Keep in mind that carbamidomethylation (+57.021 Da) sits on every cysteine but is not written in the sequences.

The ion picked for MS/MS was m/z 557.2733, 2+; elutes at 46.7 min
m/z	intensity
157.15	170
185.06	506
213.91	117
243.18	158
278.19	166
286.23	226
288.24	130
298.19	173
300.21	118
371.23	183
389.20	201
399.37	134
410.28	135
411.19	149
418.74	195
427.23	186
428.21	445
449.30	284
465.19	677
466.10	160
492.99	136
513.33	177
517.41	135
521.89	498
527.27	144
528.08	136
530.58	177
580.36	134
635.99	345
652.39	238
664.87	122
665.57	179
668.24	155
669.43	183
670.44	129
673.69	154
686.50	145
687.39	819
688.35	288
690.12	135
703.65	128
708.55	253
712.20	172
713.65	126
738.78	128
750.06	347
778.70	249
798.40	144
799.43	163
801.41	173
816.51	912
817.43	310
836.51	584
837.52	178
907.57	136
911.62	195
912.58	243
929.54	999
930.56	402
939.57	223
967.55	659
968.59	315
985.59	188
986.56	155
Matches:
1) ALLEMQQMK and a sodium ion in place of a proton (+21.982 Da), position not fixed by the fragments (high)
Marked peaks:
mz,ion
278.19,y2 +MK
816.51,y6
929.54,y7 +L
465.19,y7 2+
521.89,y8 2+ +L
298.19,b3 +ALL
449.30,b4 +E(na)
580.36,b5 +M
708.55,b6 +Q
836.51,b7 +Q
967.55,b8 +M
798.40,y6-H2O
799.43,y6-NH3
157.15,a2
939.57,a8
817.43,y6 13C
837.52,b7 13C
930.56,y7 13C
968.59,b8 13C

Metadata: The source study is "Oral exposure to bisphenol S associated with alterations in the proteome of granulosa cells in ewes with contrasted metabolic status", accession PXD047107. Sample origin: Ovis aries. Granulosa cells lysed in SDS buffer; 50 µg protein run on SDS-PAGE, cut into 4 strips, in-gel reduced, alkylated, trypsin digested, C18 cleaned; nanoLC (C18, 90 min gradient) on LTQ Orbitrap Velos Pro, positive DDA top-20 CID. Sample conditions: strain: Ile-de-France; material: granulosa cells from preovulatory follicles; fraction: gel band 2. Protease used: trypsin. The experiment used LTQ Orbitrap Velos as its mass spectrometer. Fragments were measured at unit resolution, so match them within 0.5 m/z.